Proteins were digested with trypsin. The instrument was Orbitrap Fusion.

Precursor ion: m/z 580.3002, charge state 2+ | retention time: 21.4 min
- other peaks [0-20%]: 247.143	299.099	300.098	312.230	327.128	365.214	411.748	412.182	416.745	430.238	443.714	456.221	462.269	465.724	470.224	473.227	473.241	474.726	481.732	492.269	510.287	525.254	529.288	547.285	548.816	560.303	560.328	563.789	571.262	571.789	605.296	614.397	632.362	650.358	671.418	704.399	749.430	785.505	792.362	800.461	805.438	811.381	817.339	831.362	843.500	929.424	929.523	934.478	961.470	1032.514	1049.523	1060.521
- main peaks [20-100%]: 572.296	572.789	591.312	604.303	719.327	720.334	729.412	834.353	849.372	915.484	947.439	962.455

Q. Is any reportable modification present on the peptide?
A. Modifications to report: none.

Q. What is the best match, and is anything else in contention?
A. VLIDDGGEVSR
P(correct): 0.99

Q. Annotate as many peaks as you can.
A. [(547.29, "y5"), (571.79, "precursor-NH3^2+"), (604.30, "y6"), (719.33, "y7"), (817.34, "y8-NH3"), (834.35, "y8"), (929.42, "y9-H2O"), (947.44, "y9"), (1060.52, "y10")]